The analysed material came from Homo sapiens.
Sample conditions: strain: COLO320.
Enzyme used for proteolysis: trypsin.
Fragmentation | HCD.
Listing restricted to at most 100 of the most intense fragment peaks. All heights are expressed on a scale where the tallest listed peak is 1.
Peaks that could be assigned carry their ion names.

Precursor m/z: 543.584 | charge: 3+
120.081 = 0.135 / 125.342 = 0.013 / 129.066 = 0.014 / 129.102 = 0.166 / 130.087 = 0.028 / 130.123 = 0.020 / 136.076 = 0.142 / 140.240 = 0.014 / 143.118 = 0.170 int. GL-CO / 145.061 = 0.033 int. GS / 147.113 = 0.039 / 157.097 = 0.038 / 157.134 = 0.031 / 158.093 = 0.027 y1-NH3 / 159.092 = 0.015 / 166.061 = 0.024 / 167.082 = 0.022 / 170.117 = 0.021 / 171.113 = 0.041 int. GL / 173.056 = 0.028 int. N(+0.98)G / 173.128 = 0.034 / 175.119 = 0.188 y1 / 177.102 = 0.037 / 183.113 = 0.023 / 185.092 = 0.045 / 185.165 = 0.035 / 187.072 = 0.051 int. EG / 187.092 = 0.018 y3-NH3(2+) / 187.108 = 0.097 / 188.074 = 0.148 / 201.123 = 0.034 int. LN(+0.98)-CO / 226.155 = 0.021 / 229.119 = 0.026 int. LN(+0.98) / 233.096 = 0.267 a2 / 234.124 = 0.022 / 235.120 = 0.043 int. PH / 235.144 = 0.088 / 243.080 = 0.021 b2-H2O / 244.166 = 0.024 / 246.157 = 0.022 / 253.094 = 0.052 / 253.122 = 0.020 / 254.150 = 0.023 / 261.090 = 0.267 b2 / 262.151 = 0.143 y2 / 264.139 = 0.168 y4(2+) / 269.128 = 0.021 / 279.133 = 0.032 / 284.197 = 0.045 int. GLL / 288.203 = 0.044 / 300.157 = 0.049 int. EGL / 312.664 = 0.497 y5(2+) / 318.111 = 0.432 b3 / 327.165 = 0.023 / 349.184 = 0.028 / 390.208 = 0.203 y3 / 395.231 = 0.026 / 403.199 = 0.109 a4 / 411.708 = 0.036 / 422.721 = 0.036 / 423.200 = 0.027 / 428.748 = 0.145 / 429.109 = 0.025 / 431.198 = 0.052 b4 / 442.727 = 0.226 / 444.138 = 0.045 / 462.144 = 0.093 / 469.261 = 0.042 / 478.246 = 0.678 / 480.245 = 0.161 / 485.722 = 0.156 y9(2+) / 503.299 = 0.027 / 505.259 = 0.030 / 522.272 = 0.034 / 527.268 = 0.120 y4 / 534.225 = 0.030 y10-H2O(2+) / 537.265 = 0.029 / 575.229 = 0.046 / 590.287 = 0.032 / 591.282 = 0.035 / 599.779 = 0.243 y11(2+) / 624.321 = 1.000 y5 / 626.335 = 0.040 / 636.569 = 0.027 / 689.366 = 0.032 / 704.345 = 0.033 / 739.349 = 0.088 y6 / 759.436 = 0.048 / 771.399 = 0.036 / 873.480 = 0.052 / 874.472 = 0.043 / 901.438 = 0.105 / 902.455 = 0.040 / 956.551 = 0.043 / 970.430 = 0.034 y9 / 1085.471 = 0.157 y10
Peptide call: MEGLLN(+0.98)GSSDPHQSR - almost certain
Elemental formula: C65H105N21O26S
Calculated mass: 1627.7260 Da
Bond coverage: 11 of 14